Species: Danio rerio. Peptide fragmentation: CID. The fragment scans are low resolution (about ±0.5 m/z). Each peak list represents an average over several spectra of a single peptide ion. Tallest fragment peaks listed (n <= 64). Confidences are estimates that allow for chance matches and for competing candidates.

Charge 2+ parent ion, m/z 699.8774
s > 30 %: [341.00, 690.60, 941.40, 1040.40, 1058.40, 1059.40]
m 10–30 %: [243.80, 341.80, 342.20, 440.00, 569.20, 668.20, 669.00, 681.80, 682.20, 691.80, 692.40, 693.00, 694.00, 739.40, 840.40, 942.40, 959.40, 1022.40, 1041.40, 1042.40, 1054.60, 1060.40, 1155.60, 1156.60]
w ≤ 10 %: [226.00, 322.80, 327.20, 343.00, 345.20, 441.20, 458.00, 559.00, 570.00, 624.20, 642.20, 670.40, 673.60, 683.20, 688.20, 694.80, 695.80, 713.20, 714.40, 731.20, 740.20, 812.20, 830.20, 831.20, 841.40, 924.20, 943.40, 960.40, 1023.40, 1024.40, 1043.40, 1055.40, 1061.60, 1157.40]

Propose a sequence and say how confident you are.
NETLTTAVEVPPK, probability 99%

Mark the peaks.
b10 (1058.40), y3 (341.00), parent-H2O++ (690.60), b10 iso1 (1059.40), y9 (941.40), b10-H2O (1040.40), b4-H2O or y4 (440.00), y6 (668.20), y9 iso1 (942.40), y11 or b11 (1155.60), b9 (959.40), y5 (569.20), y8 (840.40), y7 (739.40), b2 or y2 (243.80), y10 (1054.60), b3-H2O (327.20), b6-H2O (642.20), b7 (731.20), b8-H2O (812.20), b8 (830.20), b7-NH3 (714.40), b5 (559.00), y8 iso1 (841.40), b4 (458.00), y10 iso1 (1055.40), b7-H2O (713.20), b9 iso1 (960.40), b3 (345.20)

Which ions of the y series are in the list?
y3, y5, y6, y7, y8, y9 and y10.

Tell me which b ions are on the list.
b3, b4, b5, b7, b8, b9 and b10.